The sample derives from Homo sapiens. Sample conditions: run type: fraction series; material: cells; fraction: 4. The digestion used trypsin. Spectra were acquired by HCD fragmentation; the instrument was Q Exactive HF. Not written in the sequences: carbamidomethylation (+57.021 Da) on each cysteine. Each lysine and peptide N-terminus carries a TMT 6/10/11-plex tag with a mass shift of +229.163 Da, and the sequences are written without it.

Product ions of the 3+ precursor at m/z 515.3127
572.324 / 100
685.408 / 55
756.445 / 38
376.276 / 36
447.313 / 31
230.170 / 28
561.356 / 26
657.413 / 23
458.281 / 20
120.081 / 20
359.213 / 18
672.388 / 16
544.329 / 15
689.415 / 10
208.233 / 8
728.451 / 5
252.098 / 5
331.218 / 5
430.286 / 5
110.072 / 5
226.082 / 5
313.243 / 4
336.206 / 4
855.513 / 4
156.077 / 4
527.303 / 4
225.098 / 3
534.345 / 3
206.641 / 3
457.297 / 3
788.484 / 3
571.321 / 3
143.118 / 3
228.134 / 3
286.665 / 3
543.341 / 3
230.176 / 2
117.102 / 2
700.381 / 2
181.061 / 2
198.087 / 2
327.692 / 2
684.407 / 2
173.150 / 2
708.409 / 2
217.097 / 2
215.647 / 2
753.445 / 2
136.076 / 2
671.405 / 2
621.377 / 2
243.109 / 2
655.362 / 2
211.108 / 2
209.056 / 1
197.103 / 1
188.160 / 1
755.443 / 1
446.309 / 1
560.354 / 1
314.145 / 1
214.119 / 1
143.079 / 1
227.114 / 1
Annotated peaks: 214.119 -> internal VN, 215.647 -> y2-NH3(2+), 228.134 -> internal NL, 230.170 -> cleaved tag, 243.109 -> internal QN, 314.145 -> internal QNA, 331.218 -> a1, 359.213 -> b1, 376.276 -> y1, 430.286 -> a2, 447.313 -> y2, 458.281 -> b2, 544.329 -> a3, 561.356 -> y3, 572.324 -> b3, 657.413 -> a4, 671.405 -> y4-H2O, 672.388 -> y4-NH3, 685.408 -> b4, 689.415 -> y4, 728.451 -> a5, 756.445 -> b5, 788.484 -> y5, 855.513 -> b6
Best candidate: EVNLAVQNAK (confidence 0.99)
Share of listed intensity explained: 78%
Cleavages seen: 9 of 9
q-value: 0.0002
From protein: 4-trimethylaminobutyraldehyde dehydrogenase (ALDH9A1, P49189)
Location: 50-59
Species: Homo sapiens
Precursor neutral mass: 1542.916 Da